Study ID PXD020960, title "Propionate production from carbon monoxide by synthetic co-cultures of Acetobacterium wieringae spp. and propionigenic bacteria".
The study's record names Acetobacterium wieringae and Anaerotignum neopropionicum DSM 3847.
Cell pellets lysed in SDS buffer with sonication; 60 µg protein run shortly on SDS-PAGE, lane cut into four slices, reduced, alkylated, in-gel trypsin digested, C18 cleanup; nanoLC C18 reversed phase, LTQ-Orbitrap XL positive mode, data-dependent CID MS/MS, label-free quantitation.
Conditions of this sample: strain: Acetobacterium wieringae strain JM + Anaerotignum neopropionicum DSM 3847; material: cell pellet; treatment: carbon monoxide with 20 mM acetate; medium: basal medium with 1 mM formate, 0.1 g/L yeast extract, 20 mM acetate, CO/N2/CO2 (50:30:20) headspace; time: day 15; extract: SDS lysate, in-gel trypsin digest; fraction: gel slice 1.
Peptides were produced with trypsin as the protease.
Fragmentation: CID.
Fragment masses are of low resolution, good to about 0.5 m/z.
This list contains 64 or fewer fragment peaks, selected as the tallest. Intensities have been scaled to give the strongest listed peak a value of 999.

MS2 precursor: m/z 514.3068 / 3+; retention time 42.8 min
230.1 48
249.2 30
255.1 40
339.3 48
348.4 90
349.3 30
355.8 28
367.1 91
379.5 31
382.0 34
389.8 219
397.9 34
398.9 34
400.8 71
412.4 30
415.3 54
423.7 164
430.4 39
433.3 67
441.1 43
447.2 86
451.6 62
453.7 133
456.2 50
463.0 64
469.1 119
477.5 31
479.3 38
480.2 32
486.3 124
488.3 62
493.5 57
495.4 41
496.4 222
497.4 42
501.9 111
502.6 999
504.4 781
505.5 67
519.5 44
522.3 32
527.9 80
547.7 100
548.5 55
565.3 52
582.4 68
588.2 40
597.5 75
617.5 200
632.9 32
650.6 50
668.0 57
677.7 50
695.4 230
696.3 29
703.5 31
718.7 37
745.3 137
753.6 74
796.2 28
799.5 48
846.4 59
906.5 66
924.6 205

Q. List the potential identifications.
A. QLNILLTQLGVNSK
Confidence in the match: 0.99

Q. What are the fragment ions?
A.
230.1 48 unknown
249.2 30 unknown
255.1 40 unknown
339.3 48 unknown
348.4 90 y3 or b6(2+)
349.3 30 unknown
355.8 28 unknown
367.1 91 unknown
379.5 31 unknown
382.0 34 unknown
389.8 219 b7-H2O(2+)
397.9 34 unknown
398.9 34 unknown
400.8 71 unknown
412.4 30 unknown
415.3 54 unknown
423.7 164 y8(2+)
430.4 39 unknown
433.3 67 unknown
441.1 43 unknown
447.2 86 y4
451.6 62 unknown
453.7 133 b8-H2O(2+)
456.2 50 unknown
463.0 64 unknown
469.1 119 b4
477.5 31 unknown
479.3 38 unknown
480.2 32 unknown
486.3 124 y5-H2O
488.3 62 unknown
493.5 57 unknown
495.4 41 unknown
496.4 222 unknown
497.4 42 unknown
501.9 111 unknown
502.6 999 unknown
504.4 781 y5
505.5 67 y5+i
519.5 44 unknown
522.3 32 unknown
527.9 80 y10-H2O(2+)
547.7 100 b10(2+)
548.5 55 unknown
565.3 52 unknown
582.4 68 b5
588.2 40 unknown
597.5 75 unknown
617.5 200 y6
632.9 32 unknown
650.6 50 y12(2+)
668.0 57 unknown
677.7 50 unknown
695.4 230 b6
696.3 29 b6+i
703.5 31 unknown
718.7 37 unknown
745.3 137 y7
753.6 74 unknown
796.2 28 unknown
799.5 48 unknown
846.4 59 y8
906.5 66 unknown
924.6 205 b8

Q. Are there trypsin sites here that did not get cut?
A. None were missed.

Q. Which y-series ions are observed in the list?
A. y4, y5, y6, y7, y8 and y12.

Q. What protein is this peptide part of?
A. Acetyl-CoA decarbonylase/synthase complex subunit delta (LNN31_14575, A0ABY6HEH1, Acetobacterium wieringae), residues 187 to 200; it is shared, with other genes numbering 1.